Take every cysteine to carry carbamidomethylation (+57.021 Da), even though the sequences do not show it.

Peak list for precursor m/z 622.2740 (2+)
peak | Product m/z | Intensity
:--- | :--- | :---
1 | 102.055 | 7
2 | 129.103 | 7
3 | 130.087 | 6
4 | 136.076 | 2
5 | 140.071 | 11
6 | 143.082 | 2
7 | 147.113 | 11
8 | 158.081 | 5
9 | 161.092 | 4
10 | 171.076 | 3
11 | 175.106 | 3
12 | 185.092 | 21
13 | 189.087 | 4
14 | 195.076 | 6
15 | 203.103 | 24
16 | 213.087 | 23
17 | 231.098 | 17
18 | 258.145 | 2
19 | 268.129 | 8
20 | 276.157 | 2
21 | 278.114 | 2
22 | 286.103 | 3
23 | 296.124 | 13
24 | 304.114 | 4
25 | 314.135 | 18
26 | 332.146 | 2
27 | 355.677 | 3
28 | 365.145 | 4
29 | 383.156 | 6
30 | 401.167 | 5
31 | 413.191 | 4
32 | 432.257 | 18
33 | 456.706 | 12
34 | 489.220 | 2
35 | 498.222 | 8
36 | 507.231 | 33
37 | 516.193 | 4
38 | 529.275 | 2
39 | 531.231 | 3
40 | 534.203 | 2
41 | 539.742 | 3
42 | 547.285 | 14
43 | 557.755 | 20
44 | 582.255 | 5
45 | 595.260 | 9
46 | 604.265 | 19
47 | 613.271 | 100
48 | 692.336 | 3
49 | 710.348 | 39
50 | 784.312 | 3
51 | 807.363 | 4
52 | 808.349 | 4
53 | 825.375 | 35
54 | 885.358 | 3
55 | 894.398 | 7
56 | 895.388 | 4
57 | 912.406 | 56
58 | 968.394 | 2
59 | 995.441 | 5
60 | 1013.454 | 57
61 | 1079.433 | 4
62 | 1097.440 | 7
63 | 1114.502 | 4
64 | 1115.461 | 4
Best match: ETTSDYDREK
Conf.: secure, 99%
Elemental formula: C50H78N14O23
Calculated mass: 1242.5364 Da
Mass error: -2.4 ppm
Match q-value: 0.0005
Precursor neutral mass: 1242.533 Da
Peptide ends: one end was not made by the enzyme
Fragment annotation: 147.113 -> y1, 276.157 -> y2, 432.257 -> y3, 547.285 -> y4, 710.348 -> y5, 355.677 -> y5^2, 825.375 -> y6, 413.191 -> y6^2, 912.406 -> y7, 456.706 -> y7^2, 1013.454 -> y8, 507.231 -> y8^2, 1114.502 -> y9, 557.755 -> y9^2, 231.098 -> b2, 332.146 -> b3, 534.203 -> b5, 968.394 -> b8, 1097.440 -> b9, 129.103 -> y1-H2O, 130.087 -> y1-NH3, 258.145 -> y2-H2O, 529.275 -> y4-H2O, 692.336 -> y5-H2O, 807.363 -> y6-H2O, 808.349 -> y6-NH3, 894.398 -> y7-H2O, 895.388 -> y7-NH3, 995.441 -> y8-H2O, 498.222 -> y8-H2O^2, 213.087 -> b2-H2O, 314.135 -> b3-H2O, 401.167 -> b4-H2O, 516.193 -> b5-H2O, 1079.433 -> b9-H2O, 102.055 -> a1, 203.103 -> a2, 613.271 -> prec-H2O^2, 161.092 -> int TS-CO, 171.076 -> int TS-H2O, 189.087 -> int TS, 286.103 -> int TSD-H2O, 304.114 -> int TSD, 136.076 -> Imm-Y

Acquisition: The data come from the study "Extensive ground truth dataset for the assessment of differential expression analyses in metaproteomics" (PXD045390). The protease used was trypsin. Mass spectrometer Orbitrap Exploris 480, fragmentation HCD.